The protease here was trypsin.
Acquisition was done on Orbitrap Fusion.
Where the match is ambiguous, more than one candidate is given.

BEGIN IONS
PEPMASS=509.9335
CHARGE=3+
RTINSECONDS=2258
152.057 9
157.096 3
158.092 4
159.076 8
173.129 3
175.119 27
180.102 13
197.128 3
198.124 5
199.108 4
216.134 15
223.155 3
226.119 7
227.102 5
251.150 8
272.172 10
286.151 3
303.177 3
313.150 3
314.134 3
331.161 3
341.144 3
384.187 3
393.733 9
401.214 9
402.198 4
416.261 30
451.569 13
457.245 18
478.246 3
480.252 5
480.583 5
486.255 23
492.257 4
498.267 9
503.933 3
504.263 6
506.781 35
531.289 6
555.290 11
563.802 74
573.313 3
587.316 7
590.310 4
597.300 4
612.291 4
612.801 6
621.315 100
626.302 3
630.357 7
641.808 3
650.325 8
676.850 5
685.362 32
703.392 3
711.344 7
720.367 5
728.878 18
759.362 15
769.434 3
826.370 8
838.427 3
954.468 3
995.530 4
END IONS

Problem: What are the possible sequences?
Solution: ASKDNPERVDLQR [almost certain, 99%]

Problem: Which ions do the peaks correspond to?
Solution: 158.092 -> y1-NH3 | 159.076 -> b2 | 175.119 -> y1 | 198.124 -> int. SK-H2O | 199.108 -> int. PE-CO | 216.134 -> int. SK | 227.102 -> int. PE | 286.151 -> y2-NH3 | 303.177 -> y2 | 313.150 -> int. SKD-H2O | 331.161 -> int. SKD | 341.144 -> int. NPE | 384.187 -> b4-H2O | 393.733 -> y6^2 | 402.198 -> b4 | 416.261 -> y3 | 457.245 -> y11^3 | 486.255 -> y12^3 | 498.267 -> y8-NH3^2 | 503.933 -> p-H2O^3 | 504.263 -> p-NH3^3 | 506.781 -> y8^2 | 531.289 -> y4 | 555.290 -> y9-NH3^2 | 563.802 -> y9^2 | 597.300 -> int. PERVD | 612.801 -> y10-NH3^2 | 621.315 -> y10^2 | 630.357 -> y5 | 676.850 -> y11-NH3^2 | 685.362 -> y11^2 | 720.367 -> y12-NH3^2 | 728.878 -> y12^2 | 769.434 -> y6-NH3 | 995.530 -> y8-NH3